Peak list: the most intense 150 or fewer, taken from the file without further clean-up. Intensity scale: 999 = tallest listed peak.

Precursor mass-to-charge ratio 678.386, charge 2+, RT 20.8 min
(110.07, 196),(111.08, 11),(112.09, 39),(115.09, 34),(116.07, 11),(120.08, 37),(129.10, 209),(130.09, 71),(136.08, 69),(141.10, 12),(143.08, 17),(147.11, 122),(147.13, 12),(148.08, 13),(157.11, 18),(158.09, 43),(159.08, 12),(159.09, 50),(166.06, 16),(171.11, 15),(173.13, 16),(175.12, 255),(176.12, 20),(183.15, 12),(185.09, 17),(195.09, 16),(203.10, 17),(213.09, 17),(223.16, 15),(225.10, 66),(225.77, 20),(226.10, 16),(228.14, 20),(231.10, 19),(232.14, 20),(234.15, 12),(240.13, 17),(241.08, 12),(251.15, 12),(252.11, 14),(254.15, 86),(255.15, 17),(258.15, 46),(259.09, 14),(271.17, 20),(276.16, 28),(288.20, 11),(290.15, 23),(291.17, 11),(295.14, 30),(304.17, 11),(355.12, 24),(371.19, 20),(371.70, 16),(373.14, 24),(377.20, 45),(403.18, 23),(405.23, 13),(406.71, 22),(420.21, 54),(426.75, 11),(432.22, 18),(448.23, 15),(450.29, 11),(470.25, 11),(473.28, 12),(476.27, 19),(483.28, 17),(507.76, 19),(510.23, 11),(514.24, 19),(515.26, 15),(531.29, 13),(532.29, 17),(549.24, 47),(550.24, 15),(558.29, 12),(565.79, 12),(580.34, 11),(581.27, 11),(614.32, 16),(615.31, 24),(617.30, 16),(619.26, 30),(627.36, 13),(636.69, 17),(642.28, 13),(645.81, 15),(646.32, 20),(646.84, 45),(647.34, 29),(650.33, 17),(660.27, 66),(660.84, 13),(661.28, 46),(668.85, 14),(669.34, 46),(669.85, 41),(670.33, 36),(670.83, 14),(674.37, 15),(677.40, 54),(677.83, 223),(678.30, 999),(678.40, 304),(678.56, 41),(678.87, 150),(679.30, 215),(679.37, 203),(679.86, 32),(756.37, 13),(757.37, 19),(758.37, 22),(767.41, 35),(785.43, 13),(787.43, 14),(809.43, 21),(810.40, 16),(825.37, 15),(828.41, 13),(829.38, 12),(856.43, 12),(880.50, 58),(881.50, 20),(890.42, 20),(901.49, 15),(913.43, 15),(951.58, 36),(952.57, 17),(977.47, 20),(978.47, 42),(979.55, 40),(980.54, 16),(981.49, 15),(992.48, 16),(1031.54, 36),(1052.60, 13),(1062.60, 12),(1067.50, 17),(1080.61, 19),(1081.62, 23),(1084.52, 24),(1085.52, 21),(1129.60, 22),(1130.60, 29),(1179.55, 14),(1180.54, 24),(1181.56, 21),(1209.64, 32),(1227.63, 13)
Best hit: AAGGGRPTVLVTEK
Confidence in the match: high, 90%
Runners-up: none in contention
Mods: none | Chemical formula: C58H102N18O19 | Theoretical neutral mass: 1354.7569 Da | Cleavages seen: 7 of 13 | Observed mass: 1354.757 Da | Residues whose order the peaks leave open: G3-R6, P7-V9
Explained peaks: immonium R-17 (112.09) | a2 (115.09) | y1-18 (129.10) | y1-17 (130.09) | b2 (143.08) | y1 (147.11) | y2-18 (258.15) | y2 (276.16) | y3 (377.20) | b6 (470.25) | y4 (476.27) | b12-17^2+ (532.29) | b8-18 (650.33) | b9 (767.41) | b10 (880.50) | b10 isotope (881.50) | a11 (951.58) | b11 (979.55) | b12-18 (1062.60) | b12 (1080.61) | y10-18 (1081.62) | b13 (1209.64)

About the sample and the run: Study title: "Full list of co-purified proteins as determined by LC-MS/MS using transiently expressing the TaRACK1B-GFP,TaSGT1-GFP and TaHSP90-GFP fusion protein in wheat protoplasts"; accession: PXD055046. Sample from Triticum aestivum. GFP-tagged wheat proteins TaRACK1B, TaSGT1 and TaHSP90 were transiently expressed in wheat protoplasts and immunoprecipitated to identify their co-purifying interacting proteins by LC-MS/MS. Each run holds the pull-down of one bait protein. Sample conditions: material: protoplasts; genotype: transient expression of TaSGT1-GFP; treatment: bait TaSGT1-GFP; time: 16 h after transfection; extract: immunoprecipitation eluate. Enzymatic digestion was performed using trypsin. The fragments were produced by HCD.